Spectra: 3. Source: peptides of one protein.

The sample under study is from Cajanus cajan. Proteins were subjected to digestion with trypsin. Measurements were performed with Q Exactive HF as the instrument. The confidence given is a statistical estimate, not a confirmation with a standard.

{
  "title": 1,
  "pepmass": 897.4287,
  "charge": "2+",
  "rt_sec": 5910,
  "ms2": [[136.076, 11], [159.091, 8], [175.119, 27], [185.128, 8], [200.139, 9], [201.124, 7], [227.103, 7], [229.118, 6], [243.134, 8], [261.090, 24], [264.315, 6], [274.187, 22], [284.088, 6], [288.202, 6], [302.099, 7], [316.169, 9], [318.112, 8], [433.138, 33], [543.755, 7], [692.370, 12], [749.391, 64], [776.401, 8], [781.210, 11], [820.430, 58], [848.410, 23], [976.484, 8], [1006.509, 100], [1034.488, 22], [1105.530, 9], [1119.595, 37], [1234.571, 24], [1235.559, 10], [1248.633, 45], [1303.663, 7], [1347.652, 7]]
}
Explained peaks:
y1 +R 175.119
y6 692.370
y7 +G 749.391
y8 +A 820.430
y9 +W 1006.509
y10 +I 1119.595
y11 +E 1248.633
b2 +ME 261.090
b3 +G 318.112
b4 +D 433.138
int. LS 201.124
int. DI 229.118
int. IE 243.134
int. EGD-H2O 284.088
int. EGD 302.099
Y immonium 136.076
W immonium 159.091
Matches:
1. MEGDIEIWAGPLSGYR | confident, 99%

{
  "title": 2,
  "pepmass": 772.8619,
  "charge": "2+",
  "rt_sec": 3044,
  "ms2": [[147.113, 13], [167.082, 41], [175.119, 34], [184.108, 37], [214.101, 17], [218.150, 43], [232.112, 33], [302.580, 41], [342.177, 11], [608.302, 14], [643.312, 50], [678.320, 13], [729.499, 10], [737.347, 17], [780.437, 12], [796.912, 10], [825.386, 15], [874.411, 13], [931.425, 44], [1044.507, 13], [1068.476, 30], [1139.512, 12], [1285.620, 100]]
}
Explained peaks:
y1 +K 147.113
y2 +A 218.150
y5 +FQD 608.302
y6 +E 737.347
y7 +H 874.411
y8 +G 931.425
y9 +L 1044.507
y12 +PGS 1285.620
y12++ 643.312
a2 232.112
Matches:
1. QMPGSLGHEFQDAK | confident, 99%

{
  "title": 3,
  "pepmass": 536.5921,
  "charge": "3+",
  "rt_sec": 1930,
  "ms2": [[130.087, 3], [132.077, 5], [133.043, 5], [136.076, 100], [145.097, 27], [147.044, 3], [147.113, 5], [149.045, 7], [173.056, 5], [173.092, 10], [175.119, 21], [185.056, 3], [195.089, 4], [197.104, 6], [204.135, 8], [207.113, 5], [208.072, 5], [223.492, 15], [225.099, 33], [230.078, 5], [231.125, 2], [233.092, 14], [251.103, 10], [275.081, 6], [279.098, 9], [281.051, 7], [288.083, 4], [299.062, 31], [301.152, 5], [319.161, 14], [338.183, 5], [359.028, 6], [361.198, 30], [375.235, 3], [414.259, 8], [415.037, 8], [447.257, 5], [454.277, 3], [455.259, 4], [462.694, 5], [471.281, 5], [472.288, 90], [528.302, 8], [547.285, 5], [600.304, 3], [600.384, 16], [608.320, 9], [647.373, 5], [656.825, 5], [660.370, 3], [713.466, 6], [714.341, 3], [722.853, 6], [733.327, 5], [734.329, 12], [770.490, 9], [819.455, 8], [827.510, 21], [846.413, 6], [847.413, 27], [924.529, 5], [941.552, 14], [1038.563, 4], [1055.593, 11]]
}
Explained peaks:
y1 +R 175.119
y3 +TV 375.235
y4 +P 472.288
y5 +K 600.384
y6 +L 713.466
y7 +G 770.490
y8 +G 827.510
y8++ 414.259
y9 +N 941.552
y9++ 471.281
y10 +N 1055.593
y10++ 528.302
y11++ +C[+57.0215] 608.320
y13++ +DN 722.853
b2 +YD 279.098
y4-H2O 454.277
y4-NH3 455.259
y9-NH3 924.529
y10-NH3 1038.563
y12-NH3++ 656.825
y13-NH3++ 714.341
a2 251.103
int. DN 230.078
int. NC[+57.0215] 275.081
C(cam) immonium 133.043
Y immonium 136.076
Matches:
1. YDNC[+57.0215]NNGGLKPTVR | confident, 99%

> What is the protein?
Alpha-galactosidase (KK1_005616, A0A151U120).

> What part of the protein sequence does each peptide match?
QMPGSLGHEFQDAK (148-161), YDNCNNGGLKPTVR (173-186), MEGDIEIWAGPLSGYR (327-342).

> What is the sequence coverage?
That is 44 of 409 residues, so 11%.